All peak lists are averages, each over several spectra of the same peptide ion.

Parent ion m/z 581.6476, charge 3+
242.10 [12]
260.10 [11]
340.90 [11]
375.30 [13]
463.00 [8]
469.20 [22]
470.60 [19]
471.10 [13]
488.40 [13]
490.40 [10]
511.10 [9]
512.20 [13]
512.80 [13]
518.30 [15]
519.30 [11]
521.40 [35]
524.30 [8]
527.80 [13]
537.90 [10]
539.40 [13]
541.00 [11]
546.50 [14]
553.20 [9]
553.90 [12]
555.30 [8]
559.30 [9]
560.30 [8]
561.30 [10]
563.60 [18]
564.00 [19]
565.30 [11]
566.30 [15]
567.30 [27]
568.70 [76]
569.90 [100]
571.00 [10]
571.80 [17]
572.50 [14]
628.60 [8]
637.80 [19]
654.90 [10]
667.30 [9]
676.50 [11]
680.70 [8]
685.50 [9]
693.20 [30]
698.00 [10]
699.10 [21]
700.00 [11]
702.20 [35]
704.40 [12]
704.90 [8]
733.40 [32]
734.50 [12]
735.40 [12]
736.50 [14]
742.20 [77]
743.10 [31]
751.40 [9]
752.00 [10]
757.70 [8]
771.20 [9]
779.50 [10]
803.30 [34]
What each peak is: b14(2+) 742.20, b11-18(2+) 568.70, b10(2+) 521.40, y6 702.20, y7 803.30, b14-18(2+) 733.40, b5 469.20, y11(2+) 637.80, b9(2+) 470.60, y3 375.30, y4 488.40, b2 or y2-18 242.10, y2 260.10, y14(2+) 751.40, a6 555.30
Assignment: IQVGANDNQTITIDLK - almost certain
Share of listed intensity explained: 37% | Taxon: Escherichia coli | Residues the ladder does not order: I1-Q2, V3-A5, N6-Q9, I11-T12, L15-K16

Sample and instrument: The sample comes from Escherichia coli. Precursor fragmentation: CID. Fragment m/z values are accurate only to about 0.5.